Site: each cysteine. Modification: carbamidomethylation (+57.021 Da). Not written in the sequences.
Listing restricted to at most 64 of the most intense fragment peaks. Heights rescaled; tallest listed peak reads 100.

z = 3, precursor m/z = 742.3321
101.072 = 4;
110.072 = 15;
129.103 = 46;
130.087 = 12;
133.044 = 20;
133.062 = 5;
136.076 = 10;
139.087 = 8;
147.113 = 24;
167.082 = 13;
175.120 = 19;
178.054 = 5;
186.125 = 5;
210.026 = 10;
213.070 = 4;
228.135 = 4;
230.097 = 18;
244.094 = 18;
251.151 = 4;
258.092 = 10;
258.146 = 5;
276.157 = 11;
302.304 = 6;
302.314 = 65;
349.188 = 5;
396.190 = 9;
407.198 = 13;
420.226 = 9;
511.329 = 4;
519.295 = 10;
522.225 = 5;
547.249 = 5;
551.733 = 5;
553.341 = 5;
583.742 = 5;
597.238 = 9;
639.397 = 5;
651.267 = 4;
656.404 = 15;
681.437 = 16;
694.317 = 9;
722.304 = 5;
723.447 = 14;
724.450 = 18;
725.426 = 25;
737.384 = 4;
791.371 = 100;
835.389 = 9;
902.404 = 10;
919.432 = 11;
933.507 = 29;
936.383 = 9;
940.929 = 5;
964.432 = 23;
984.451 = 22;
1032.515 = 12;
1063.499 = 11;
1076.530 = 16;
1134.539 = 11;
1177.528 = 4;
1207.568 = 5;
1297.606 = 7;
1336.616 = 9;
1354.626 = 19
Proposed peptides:
1. CPPGAHVCGPCLQPFQEDR (prob. 90%)
Chemical formula: C93H141N29O29S3; Precursor mass error: +6.0 ppm; Intensity explained: 33%; Source protein: Neural proliferation, differentiation and control 1 (NPDC1, A0AAA9TY96); Residues: 56-74; Species: Bos taurus
Fragment annotation: 791.371 y6, 984.451 y17^2, 133.044 a1, 175.120 y1, 230.097 a2, 110.072 imm H, 1032.515 y8, 919.432 y7, 902.404 y7-NH3, 258.092 b2, 396.190 y6^2, 597.238 b11^2, 694.317 y5, 936.383 b9, 547.249 y4, 101.072 imm Q

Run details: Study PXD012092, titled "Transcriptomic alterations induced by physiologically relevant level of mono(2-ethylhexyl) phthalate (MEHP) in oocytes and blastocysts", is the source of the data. This one is from Bos taurus. Cleavage enzyme: trypsin. Acquisition instrument: Q Exactive.